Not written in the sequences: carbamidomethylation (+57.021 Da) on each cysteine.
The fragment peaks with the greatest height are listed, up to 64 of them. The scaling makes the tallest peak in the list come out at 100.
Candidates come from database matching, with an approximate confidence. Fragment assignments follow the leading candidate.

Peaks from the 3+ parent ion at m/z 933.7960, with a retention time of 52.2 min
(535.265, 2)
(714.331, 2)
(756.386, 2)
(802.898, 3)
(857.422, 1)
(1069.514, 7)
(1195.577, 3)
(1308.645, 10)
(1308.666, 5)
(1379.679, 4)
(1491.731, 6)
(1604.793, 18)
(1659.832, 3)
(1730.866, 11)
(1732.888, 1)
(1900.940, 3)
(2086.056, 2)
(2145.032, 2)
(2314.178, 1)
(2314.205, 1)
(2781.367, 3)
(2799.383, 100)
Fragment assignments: 756.39 = y8+; 1069.51 = y11+ +PSE; 535.27 = y11++; 1308.65 = y14+ +PAA; 1379.68 = y15+ +A; 1604.79 = y17+ +PQ; 802.90 = y17++; 1900.94 = y20+ +PAQ; 2086.06 = y22+ +GK; 1195.58 = b11+; 1491.73 = b14+ +PQA; 1659.83 = b16+ +PA; 1730.87 = b17+ +A; 2145.03 = b21+; 857.42 = b17-NH3++; 2799.38 = p+
Potential peptides: {"GNWENIGKPAQPQAPAAPSETPPAADGK": 0.90}
Share of listed intensity explained: 92%
Residues the ladder does not order: G1-I6, G7-K8, P9-Q11, P12-Q13, P15-A16, P18-E20, P22-K28

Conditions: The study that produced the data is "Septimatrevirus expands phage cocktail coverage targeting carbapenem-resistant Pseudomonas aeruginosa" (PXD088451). Digestion of the proteins employed trypsin. Run on timsTOF HT.